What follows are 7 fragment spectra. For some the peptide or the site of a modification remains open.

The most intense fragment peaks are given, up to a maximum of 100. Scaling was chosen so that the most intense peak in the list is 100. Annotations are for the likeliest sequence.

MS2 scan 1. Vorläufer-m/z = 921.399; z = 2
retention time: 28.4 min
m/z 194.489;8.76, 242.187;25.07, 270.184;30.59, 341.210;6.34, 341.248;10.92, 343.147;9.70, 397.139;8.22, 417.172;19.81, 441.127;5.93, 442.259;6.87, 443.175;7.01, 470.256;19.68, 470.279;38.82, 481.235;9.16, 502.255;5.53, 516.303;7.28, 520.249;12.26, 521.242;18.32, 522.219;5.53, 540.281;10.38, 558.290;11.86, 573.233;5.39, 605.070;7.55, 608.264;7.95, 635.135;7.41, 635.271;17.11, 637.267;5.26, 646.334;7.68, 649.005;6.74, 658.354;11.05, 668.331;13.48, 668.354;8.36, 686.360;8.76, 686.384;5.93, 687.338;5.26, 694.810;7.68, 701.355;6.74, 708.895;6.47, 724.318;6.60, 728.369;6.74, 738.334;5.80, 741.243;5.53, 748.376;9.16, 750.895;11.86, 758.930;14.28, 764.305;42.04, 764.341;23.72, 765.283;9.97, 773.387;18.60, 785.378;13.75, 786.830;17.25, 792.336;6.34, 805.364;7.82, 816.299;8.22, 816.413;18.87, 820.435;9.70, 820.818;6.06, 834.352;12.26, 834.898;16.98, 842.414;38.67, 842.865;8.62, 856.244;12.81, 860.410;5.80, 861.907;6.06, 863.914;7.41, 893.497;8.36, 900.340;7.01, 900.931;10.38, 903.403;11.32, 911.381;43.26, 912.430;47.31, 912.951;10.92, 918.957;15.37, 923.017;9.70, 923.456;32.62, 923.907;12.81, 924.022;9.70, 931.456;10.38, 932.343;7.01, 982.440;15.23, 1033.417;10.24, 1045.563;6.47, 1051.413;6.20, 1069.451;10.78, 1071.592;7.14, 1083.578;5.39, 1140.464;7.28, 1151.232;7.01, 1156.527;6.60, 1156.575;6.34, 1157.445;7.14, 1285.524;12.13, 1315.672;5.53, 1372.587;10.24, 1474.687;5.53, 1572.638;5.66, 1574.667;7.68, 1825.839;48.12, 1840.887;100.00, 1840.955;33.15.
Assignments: 242.187 -> a2 | 270.184 -> b2 | 635.271 -> y5 | 668.331 -> b6-H2O | 764.305 -> y6 | 786.830 -> y14^2 | 834.352 -> y15-H2O^2 | 860.410 -> b8 | 911.381 -> y7 | 931.456 -> b9 | 1069.451 -> y9 | 1285.524 -> y11 | 1572.638 -> y14
Best match: [+57.0215]-VLAESESSAFEDQC[+57.0215]GR (35%)

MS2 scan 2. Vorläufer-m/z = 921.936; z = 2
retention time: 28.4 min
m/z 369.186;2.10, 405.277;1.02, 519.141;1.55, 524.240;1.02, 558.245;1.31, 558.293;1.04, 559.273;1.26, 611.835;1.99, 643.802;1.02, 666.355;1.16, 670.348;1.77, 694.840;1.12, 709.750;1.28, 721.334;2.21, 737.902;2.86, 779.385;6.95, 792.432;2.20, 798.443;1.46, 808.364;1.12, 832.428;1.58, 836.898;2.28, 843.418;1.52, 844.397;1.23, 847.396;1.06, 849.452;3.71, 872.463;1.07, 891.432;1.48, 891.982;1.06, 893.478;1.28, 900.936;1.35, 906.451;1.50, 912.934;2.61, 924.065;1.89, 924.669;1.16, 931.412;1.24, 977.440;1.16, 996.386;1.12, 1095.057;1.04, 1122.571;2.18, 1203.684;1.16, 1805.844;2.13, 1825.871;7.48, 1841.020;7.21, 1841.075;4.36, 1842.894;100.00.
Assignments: 369.186 -> b3-H2O | 721.334 -> b6 | 779.385 -> y14^2 | 792.432 -> y7 | 808.364 -> b7 | 832.428 -> y8-NH3 | 836.898 -> y15^2 | 849.452 -> y8 | 912.934 -> p-H2O^2 | 1122.571 -> y10 | 1842.894 -> p
Best match: [+57.0215]-LDTGNYSWGSEATTRK (40%)

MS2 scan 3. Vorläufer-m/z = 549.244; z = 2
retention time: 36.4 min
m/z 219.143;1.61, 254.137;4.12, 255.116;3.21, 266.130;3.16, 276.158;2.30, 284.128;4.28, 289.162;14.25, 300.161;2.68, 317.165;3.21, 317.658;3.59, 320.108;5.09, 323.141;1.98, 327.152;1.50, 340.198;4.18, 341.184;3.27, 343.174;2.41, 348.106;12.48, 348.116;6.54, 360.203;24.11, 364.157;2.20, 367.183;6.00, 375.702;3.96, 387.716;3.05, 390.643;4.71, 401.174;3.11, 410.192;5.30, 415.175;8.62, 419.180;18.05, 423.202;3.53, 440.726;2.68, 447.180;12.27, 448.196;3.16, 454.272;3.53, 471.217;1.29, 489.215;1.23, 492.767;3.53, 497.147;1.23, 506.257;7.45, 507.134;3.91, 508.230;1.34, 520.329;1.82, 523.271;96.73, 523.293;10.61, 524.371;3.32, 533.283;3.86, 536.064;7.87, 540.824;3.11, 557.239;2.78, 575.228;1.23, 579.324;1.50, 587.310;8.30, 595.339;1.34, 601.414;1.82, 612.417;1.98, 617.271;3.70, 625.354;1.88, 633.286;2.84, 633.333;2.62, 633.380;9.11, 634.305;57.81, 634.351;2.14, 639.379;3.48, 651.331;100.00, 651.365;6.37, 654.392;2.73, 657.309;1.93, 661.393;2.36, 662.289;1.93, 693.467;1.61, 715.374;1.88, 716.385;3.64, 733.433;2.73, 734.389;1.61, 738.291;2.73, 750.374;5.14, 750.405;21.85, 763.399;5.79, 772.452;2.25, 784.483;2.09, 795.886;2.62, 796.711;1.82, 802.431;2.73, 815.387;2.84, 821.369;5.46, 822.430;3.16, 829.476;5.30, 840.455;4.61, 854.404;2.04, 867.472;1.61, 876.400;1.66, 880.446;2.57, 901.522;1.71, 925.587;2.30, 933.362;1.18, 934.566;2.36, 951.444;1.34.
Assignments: 289.162 -> y2 | 317.658 -> y5-NH3^2 | 320.108 -> a3 | 343.174 -> y3-NH3 | 348.106 -> b3 | 360.203 -> y3 | 367.183 -> y6-NH3^2 | 375.702 -> y6^2 | 419.180 -> a4 | 440.726 -> y7-NH3^2 | 447.180 -> b4 | 523.271 -> y4 | 575.228 -> b5 | 634.305 -> y5-NH3 | 651.331 -> y5 | 738.291 -> b6 | 750.405 -> y6 | 880.446 -> y7-NH3
Best match: C[+39.9949]GFVQYANR (65%)

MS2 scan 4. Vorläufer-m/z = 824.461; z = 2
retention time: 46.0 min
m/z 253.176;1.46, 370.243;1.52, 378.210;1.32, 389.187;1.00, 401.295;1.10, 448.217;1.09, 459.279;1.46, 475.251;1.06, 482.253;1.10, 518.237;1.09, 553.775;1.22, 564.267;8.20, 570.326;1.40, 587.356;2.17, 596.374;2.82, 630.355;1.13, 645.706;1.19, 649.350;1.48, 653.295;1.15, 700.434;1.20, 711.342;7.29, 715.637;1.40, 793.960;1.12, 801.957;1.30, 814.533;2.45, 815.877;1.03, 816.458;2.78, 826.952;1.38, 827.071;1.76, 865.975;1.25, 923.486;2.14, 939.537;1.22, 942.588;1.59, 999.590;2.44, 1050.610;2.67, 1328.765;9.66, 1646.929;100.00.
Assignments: 401.295 -> y3 | 570.326 -> y5-NH3 | 587.356 -> y5 | 700.434 -> y6 | 999.590 -> y9 | 1328.765 -> y13
Best match: [+57.0215]-YVGSGKGELIGEILR (15%) / YVGSGK[+57.0215]GELIGEILR (15%)

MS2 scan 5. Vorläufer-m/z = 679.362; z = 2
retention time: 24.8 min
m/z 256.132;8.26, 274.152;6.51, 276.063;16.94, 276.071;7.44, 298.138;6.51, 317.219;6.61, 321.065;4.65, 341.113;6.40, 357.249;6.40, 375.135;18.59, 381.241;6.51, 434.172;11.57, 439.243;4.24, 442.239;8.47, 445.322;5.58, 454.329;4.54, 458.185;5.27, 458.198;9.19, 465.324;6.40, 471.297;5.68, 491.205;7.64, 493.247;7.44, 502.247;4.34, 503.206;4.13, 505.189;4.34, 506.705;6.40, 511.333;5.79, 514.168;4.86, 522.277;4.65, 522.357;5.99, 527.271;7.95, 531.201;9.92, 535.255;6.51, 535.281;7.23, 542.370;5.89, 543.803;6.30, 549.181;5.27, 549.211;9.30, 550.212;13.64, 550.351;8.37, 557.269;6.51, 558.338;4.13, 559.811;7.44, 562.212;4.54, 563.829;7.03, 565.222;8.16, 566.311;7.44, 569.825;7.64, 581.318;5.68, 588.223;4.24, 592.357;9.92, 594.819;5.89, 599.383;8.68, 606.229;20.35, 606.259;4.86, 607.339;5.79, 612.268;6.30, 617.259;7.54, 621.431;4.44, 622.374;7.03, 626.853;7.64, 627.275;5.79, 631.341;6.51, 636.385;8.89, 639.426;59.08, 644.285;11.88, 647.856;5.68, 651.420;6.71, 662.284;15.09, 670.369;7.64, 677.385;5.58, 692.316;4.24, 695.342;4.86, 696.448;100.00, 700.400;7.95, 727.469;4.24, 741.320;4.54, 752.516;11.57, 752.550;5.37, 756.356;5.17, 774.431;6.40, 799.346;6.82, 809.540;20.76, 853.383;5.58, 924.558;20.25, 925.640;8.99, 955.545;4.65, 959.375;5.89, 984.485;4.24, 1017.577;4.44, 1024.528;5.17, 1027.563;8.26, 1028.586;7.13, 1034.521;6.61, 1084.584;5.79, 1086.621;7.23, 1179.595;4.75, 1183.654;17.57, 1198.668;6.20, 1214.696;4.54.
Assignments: 256.132 -> b3-H2O | 317.219 -> y3 | 375.135 -> int. VC[+57.0215]D | 434.172 -> b4 | 599.383 -> y5 | 662.284 -> b6 | 696.448 -> y6 | 741.320 -> b7-H2O | 924.558 -> y8 | 1084.584 -> y9 | 1183.654 -> y10
Best match: SSVC[+57.0215]DIPPK[+57.0215]GLK (60%) / SSVC[+57.0215]D[+57.0215]IPPKGLK (5%)

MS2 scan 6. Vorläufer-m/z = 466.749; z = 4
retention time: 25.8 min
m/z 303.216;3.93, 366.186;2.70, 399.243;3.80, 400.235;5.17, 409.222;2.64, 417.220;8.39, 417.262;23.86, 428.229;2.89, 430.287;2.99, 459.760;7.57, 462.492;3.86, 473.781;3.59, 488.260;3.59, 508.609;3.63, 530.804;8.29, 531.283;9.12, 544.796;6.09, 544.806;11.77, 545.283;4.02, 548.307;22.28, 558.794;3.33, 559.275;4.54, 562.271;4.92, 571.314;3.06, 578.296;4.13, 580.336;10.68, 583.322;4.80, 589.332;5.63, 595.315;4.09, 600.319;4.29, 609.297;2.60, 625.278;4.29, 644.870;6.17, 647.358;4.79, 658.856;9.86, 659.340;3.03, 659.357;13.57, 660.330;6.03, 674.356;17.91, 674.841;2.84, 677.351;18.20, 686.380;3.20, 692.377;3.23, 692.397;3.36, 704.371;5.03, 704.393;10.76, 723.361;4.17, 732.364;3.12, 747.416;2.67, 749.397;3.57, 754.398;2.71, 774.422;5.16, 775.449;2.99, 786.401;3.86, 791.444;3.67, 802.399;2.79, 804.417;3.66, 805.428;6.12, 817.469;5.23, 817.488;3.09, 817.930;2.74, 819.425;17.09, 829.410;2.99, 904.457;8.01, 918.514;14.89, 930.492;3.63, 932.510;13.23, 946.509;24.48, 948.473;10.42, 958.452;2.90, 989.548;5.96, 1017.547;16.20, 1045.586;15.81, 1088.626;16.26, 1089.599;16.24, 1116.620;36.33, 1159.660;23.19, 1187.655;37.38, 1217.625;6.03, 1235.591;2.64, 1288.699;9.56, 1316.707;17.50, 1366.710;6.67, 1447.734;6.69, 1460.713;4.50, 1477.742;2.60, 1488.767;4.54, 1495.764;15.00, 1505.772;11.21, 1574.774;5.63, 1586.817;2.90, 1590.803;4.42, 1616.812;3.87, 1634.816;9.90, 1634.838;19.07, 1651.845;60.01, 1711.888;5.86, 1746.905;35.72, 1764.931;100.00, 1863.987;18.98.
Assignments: none
Best match: unassigned

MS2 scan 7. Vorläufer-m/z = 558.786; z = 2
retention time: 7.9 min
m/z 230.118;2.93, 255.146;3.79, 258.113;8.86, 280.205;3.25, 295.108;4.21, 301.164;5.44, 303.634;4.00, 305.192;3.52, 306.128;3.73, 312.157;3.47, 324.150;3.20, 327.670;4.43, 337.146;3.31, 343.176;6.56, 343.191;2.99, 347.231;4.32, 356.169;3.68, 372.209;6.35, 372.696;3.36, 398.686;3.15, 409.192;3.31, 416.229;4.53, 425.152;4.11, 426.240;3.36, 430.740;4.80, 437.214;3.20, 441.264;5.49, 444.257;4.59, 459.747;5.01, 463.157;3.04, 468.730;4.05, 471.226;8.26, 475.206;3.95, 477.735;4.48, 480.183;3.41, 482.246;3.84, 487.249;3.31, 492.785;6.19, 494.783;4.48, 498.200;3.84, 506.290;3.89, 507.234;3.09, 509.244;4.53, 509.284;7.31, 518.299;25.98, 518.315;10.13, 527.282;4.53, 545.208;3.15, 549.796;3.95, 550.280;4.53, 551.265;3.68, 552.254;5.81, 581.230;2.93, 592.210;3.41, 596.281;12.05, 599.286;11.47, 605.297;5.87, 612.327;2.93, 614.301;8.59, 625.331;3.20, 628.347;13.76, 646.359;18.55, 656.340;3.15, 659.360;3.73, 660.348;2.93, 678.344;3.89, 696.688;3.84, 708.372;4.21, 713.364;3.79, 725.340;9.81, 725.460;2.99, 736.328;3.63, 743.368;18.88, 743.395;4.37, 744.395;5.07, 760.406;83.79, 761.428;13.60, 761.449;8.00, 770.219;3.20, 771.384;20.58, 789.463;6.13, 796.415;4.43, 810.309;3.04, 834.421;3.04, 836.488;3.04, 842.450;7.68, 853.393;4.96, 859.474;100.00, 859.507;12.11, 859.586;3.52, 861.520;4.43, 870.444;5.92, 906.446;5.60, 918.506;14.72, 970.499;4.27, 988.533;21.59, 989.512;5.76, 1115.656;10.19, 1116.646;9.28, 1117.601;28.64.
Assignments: 230.118 -> a2 | 258.113 -> b2 | 347.231 -> y3 | 471.226 -> b4 | 518.299 -> y5 | 550.280 -> p-NH3^2 | 599.286 -> b5 | 628.347 -> y6-H2O | 646.359 -> y6 | 760.406 -> y7 | 842.450 -> y8-NH3 | 853.393 -> b8-H2O | 859.474 -> y8 | 970.499 -> y9-H2O
Best match: [+57.0215]-AEVNQGNTVK (70%)

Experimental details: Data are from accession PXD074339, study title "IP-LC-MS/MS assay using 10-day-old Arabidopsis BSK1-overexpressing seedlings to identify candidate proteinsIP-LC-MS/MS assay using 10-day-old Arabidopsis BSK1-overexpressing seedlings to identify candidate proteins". The specimen is from Arabidopsis thaliana. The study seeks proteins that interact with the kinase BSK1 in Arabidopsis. Seedling proteins extracted in sucrose/Tris buffer, anti-GFP magnetic bead immunoprecipitation, DTT reduction, iodoacetamide alkylation, trypsin digestion; Easy-nLC 1200 coupled to timsTOF Pro LC-MS/MS. Experimental condition: material: seedlings; time: 10 days; extract: anti-GFP immunoprecipitation. Protein cleavage by trypsin. Instrument: timsTOF Pro, CID.